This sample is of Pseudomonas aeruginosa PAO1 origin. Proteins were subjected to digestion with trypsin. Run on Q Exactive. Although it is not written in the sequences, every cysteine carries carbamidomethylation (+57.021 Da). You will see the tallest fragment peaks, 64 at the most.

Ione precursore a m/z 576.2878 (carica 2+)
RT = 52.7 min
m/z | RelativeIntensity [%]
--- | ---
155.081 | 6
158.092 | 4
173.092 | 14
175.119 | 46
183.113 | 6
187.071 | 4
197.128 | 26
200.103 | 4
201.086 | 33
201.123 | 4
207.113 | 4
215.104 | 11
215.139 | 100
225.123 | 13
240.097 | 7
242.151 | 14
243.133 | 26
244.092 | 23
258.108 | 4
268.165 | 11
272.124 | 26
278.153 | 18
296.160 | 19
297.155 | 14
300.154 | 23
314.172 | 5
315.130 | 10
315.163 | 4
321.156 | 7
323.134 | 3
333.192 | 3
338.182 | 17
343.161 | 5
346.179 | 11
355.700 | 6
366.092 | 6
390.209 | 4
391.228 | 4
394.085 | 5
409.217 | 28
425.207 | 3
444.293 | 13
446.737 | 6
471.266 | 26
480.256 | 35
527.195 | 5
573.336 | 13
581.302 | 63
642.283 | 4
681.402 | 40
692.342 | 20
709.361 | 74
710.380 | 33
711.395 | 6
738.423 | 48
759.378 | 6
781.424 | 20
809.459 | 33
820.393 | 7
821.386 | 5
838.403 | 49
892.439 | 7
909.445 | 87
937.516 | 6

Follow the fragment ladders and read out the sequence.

For precursor m/z 576.2878 and charge 2+: neutral mass 1150.561 Da.

y series | from C-terminus | start H2O + H+ (19.018):
y1 175.119: +156.101 = R
y2 338.182: +163.063 = Y
y3 409.217: +71.035 = A
y4 480.256: +71.039 = A
y5 581.302: +101.046 = T
y6 709.361: +128.059 = Q
y7 838.403: +129.042 = E
y8 909.445: +71.042 = A
MH+ minus the last y ion: 242.12 = a gap, perhaps E + L/I, or K + N

b ions read from the N-terminal end; the starting point is a proton (1.007):
b2 243.133: +242.126 = a gap, perhaps E + L/I, or K + N
b3 314.172: +71.039 = A

Together the steps give <gap 242.126>AEQTAAYR, with each open stretch written as its mass.

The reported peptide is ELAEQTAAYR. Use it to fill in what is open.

EL accounts for the 242.126 gap (calc. 242.127).
Peptide mass: 1150.562 Da (calculated).

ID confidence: very high
Peaks accounted for:
- 155.08: internal TA-H2O
- 158.09: y1-NH3
- 173.09: internal TA
- 175.12: y1
- 201.09: internal AE
- 215.14: a2
- 225.12: b2-H2O
- 240.10: internal EQ-H2O
- 243.13: b2
- 258.11: internal EQ
- 296.16: b3-H2O
- 314.17: b3
- 321.16: y2-NH3
- 338.18: y2
- 346.18: y6-H2O++
- 409.22: y3
- 425.21: b4-H2O
- 480.26: y4
- 581.30: y5
- 692.34: y6-NH3
- 709.36: y6
- 820.39: y7-H2O
- 821.39: y7-NH3
- 838.40: y7
- 909.45: y8
Another precursor seems to contribute: VDGAAGPLPAGAR, charge 2, m/z 576.31; its peaks: b2 215.10, b3 272.12, b4 343.16, y5 471.27, y7 681.40, y8 738.42, y9 809.46, y11 937.52